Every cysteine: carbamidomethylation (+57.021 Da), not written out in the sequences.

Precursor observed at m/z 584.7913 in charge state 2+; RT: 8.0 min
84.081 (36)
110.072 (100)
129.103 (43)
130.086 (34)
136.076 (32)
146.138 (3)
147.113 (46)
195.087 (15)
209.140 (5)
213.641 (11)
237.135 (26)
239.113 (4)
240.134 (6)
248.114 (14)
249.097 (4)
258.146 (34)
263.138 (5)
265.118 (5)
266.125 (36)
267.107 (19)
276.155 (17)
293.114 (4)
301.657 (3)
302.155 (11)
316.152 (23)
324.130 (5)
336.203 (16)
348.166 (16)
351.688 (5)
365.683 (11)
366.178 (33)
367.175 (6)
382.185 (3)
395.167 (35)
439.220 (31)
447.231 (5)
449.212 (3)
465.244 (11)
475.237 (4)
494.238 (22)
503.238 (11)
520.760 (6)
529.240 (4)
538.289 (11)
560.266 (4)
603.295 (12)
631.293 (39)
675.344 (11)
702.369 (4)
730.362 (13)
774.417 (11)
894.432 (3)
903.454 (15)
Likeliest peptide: no confident match

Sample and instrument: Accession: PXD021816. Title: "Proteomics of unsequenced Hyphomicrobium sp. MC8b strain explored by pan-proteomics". The sample was obtained from Hyphomicrobium sp. MC8b. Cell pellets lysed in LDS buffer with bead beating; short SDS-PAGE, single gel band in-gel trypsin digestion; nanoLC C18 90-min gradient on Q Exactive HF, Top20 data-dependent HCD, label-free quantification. Sample details: strain: MC8b; material: cells; medium: mineral minimal medium; time: exponential phase; genome: PRJEB40967. Proteins were proteolysed with trypsin. Mass spectrometer used: Q Exactive HF.